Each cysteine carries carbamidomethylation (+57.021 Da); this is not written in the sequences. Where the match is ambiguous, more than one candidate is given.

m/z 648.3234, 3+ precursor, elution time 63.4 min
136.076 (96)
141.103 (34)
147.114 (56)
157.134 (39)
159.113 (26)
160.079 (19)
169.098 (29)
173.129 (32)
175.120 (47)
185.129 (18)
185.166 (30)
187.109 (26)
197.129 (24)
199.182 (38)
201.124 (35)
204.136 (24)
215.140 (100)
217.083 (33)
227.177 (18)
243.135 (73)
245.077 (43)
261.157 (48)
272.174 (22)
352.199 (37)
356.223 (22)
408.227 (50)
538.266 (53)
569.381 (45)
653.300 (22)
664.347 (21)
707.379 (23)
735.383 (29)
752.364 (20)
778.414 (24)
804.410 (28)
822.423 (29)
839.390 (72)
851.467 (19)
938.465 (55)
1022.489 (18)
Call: AIVHENASVDEADAIFNK
P(correct): 99%
Calculated monoisotopic mass: 1941.9432 Da | Precursor error: +2.6 ppm | Matched intensity: 26% | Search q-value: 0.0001 | Protein match: 3-hydroxy-5-phosphonooxypentane-2,4-dione thiolase (fba, Q1Q2R8) | Organism: Kuenenia stuttgartiensis | Measured neutral mass: 1941.948 Da | Residues whose order the peaks leave open: A1-I2, V3-N6, D10-E11, D13-I15
Ions assigned:
147.114,y1
157.134,a2
185.129,b2
261.157,y2
408.227,y3
664.347,b6
707.379,y6
735.383,b7
778.414,y7
804.410,b8-H2O
822.423,b8
1022.489,y9

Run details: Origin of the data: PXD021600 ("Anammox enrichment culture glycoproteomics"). Organisms in this study: Candidatus Kuenenia stuttgartensis and Candidatus Brocadia sapporoensis. Sample details: material: enrichment culture biomass. Peptides were generated by digestion with trypsin. Setup: Q Exactive, HCD.